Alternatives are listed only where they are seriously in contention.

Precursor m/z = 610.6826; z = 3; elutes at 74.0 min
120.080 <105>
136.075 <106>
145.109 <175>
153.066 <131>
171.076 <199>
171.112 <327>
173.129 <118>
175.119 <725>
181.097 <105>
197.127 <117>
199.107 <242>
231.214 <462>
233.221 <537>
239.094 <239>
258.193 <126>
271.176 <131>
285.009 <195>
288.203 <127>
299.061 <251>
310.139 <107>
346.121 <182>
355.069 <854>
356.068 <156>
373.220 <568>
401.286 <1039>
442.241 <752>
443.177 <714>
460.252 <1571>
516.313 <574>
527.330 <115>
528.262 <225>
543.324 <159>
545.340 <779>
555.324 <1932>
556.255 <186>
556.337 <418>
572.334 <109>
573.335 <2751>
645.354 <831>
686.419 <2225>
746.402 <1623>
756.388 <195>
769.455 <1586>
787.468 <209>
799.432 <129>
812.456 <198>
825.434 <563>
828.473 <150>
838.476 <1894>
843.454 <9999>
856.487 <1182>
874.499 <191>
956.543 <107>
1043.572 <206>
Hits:
1. [iTRAQ4plex]-LDSILTSIPTEDILR, 0.99
Modifications: an iTRAQ 4-plex tag on the N-terminus
Theoretical neutral mass: 1829.0268 Da
Intensity explained: 80%
Cleavages seen: 14 of 14
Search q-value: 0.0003
Precursor neutral mass: 1829.026 Da
Order not shown by the fragments: none
Fragment assignments:
120.080 <105> <unassigned>
136.075 <106> <unassigned>
145.109 <175> <tag ion>
153.066 <131> <unassigned>
171.076 <199> <unassigned>
171.112 <327> <PT-CO internal>
173.129 <118> <unassigned>
175.119 <725> <y1+>
181.097 <105> <PT-H2O internal>
197.127 <117> <unassigned>
199.107 <242> <PT internal>
231.214 <462> <unassigned>
233.221 <537> <unassigned>
239.094 <239> <unassigned>
258.193 <126> <b1+>
271.176 <131> <y2-NH3+>
285.009 <195> <unassigned>
288.203 <127> <y2+>
299.061 <251> <unassigned>
310.139 <107> <unassigned>
346.121 <182> <TED internal>
355.069 <854> <unassigned>
356.068 <156> <unassigned>
373.220 <568> <b2+>
401.286 <1039> <y3+>
442.241 <752> <b3-H2O+>
443.177 <714> <PTED internal>
460.252 <1571> <b3+>
516.313 <574> <y4+>
527.330 <115> <unassigned>
528.262 <225> <unassigned>
543.324 <159> <unassigned>
545.340 <779> <a4+>
555.324 <1932> <b4-H2O+>
556.255 <186> <unassigned>
556.337 <418> <unassigned>
572.334 <109> <unassigned>
573.335 <2751> <b4+>
645.354 <831> <y5+>
686.419 <2225> <b5+>
746.402 <1623> <y6+>
756.388 <195> <unassigned>
769.455 <1586> <b6-H2O+>
787.468 <209> <b6+>
799.432 <129> <unassigned>
812.456 <198> <unassigned>
825.434 <563> <unassigned>
828.473 <150> <unassigned>
838.476 <1894> <unassigned>
843.454 <9999> <y7+>
856.487 <1182> <b7-H2O+>
874.499 <191> <b7+>
956.543 <107> <y8+>
1043.572 <206> <y9+>

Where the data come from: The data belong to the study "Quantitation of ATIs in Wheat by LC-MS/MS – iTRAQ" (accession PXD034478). The study's record names Triticum aestivum and Triticum turgidum subsp. durum. Recorded for this sample: material: wholemeal flour (grain); extract: total extractable protein (50% 1-propanol, Tris-HCl, DTT), tryptic peptides; itraq mix: control cultivar (114, 116) and ATI-silenced line (115, 117). Enzymatic digestion was performed using trypsin. The mass spectrometer was Q Exactive HF.